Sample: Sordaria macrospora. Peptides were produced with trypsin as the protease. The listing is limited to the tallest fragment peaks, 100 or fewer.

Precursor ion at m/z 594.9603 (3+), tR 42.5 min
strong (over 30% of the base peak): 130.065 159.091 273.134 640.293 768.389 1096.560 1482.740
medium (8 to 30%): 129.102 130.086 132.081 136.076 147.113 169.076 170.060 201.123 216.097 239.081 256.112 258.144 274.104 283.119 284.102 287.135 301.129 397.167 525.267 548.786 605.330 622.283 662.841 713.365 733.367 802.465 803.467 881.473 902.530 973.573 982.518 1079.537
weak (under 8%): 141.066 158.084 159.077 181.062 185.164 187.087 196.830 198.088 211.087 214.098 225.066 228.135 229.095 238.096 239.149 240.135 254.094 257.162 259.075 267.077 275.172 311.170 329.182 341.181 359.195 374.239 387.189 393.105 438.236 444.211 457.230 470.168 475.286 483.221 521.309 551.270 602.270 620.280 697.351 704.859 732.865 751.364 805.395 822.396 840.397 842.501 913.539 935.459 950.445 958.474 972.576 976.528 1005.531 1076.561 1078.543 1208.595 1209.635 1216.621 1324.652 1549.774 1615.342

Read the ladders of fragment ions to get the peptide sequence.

Precursor m/z = 594.9603, charge = 3+, neutral mass = 1781.859 Da.

With water plus a proton (19.018) as the starting point, the y ladder from the C-terminus reads:
y1 147.113: +128.095 = K
y2 275.172: +128.059 = Q
y3 438.236: +163.064 = Y
y4 525.267: +87.031 = S
y5 640.293: +115.026 = D
y6 768.389: +128.096 = K
y7 881.473: +113.084 = L/I
y8 982.518: +101.045 = T
y9 1096.560: +114.042 = N
y? 1482.740: +386.180 = a gap (residues unknown)
What remains between the final y ion and the whole peptide (MH+)? 300.13 = a gap, perhaps H + Y, or N + W

Combined: {300.13}{386.180}NTLKDSYQK. These steps give only the mass of each gap. Any L could be I.

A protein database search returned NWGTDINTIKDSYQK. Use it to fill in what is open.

Gap 300.13 -> NW (300.122)
Gap 386.180 -> GTDI (386.180)
Calculated mass 1781.858 Da; observed 1781.859 Da.

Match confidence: very strong
Peaks accounted for: 129.102: y1-H2O; 130.086: y1-NH3; 136.076: immonium Y; 141.066: GT-H2O internal; 147.113: y1; 159.077: GT internal; 159.091: immonium W; 198.088: NT-H2O internal; 216.097: NT internal; 228.135: IN internal; 257.162: y2-H2O; 258.144: y2-NH3; 273.134: a2; 274.104: GTD internal; 275.172: y2; 283.119: b2-H2O; 284.102: b2-NH3; 301.129: b2; 311.170: INT-H2O internal; 329.182: INT internal; 387.189: GTDI internal; 438.236: y3; 444.211: TDIN internal; 525.267: y4; 548.786: y9 2+; 605.330: y10 2+; 622.283: y5-H2O; 640.293: y5; 662.841: y11 2+; 713.365: y12 2+; 732.865: y13-H2O 2+; 733.367: y13-NH3 2+; 751.364: y6-NH3; 768.389: y6; 881.473: y7; 982.518: y8; 1078.543: y9-H2O; 1079.537: y9-NH3; 1096.560: y9; 1482.740: y13